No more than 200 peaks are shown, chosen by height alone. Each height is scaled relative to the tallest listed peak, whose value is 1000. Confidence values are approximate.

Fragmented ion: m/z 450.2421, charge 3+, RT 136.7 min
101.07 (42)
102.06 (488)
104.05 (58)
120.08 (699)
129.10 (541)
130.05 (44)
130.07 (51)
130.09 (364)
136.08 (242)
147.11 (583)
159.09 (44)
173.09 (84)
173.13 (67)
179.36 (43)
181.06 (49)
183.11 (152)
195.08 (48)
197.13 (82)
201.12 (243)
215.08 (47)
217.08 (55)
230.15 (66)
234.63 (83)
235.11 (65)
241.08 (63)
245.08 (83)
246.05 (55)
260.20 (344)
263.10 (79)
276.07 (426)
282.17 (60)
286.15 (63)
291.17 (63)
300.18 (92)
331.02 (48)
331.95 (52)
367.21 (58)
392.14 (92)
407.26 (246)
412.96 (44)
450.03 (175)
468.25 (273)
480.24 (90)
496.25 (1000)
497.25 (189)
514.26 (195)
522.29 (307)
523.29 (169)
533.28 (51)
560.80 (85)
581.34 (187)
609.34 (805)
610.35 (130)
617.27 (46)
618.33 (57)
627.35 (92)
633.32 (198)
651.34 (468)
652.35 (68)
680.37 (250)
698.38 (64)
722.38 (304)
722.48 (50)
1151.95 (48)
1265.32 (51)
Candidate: EVRQ(deam)LAEDFLK (very strong)
Modified residues: deamidation on Q4
Chemical formula: C60H97N15O20
Monoisotopic mass: 1347.7034 Da
Precursor mass error: +0.8 ppm
Backbone bonds with an ion: 8 of 10
Protein match: Probable ATP-dependent RNA helicase DDX5 (DDX5, P17844)
Location: 285-295
Organism: Homo sapiens
Observed mass: 1347.704 Da
Order not fixed by the main ion series: E1-V2, R3-Q4
Ions assigned:
147.11,y1
260.20,y2
407.26,y3
522.29,y4
651.34,y5
722.38,y6
560.80,y9^2
514.26,b4
627.35,b5
698.38,b6
129.10,y1-18
130.09,y1-17
633.32,y5-18
367.21,b3-18
496.25,b4-18
609.34,b5-18
680.37,b6-18
102.06,a1
201.12,a2
217.08,int ED-28
235.11,int DF-28
245.08,int ED
263.10,int DF
392.14,int EDF
120.08,F immonium
497.25,b4-18 M+1
523.29,y4 M+1
652.35,y5 M+1

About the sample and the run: The sample material stems from Homo sapiens. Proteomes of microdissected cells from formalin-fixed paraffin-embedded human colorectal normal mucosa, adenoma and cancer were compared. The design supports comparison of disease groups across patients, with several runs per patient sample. Sample conditions: material: colorectal tissue, microdissected cells (FFPE); clinical group: cancer. enzyme=trypsin. The fragments were produced by HCD.